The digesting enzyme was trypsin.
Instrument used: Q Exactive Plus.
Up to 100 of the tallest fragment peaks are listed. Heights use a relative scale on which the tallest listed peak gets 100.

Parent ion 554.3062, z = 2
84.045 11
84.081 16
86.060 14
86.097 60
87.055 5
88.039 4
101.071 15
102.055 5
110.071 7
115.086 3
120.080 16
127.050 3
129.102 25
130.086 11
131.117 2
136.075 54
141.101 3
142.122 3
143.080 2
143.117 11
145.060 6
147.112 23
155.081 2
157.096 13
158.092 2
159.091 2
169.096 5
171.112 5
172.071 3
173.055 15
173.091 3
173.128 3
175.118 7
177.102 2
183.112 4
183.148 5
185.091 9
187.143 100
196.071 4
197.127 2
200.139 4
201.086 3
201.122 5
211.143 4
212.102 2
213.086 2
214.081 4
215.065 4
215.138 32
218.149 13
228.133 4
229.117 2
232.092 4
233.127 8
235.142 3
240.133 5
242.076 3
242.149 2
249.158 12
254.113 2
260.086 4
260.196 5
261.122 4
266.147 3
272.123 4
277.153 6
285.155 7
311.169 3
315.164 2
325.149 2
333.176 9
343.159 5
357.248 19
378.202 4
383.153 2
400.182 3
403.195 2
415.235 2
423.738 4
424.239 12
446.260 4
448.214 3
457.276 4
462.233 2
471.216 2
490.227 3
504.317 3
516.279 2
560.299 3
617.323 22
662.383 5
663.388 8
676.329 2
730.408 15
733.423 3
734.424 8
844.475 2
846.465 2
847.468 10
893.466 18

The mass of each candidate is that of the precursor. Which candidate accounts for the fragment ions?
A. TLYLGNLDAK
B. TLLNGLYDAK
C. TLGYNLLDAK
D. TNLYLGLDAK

Answer: A
Count the b and y ions that match: 10 for A, 5 for B, 6 for C and 4 for D.

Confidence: 99%
Fragment annotation:
84.08,imm K-17
86.10,imm L/I
87.06,imm N
88.04,imm D
129.10,y1-18
130.09,y1-17
136.08,imm Y
143.12,internal LG-28
147.11,y1
171.11,internal LG
172.07,internal GN
187.14,a2
197.13,b2-18
200.14,y2-18
201.12,y2-17
215.14,b2
218.15,y2
228.13,internal NL
229.12,internal LD
249.16,internal LY-28
277.15,internal LY
285.16,internal LGN
315.16,y3-18
333.18,y3
343.16,internal NLD
378.20,b3
400.18,internal GNLD
446.26,y4
448.21,internal YLGN
560.30,y5
617.32,y6
730.41,y7
893.47,y8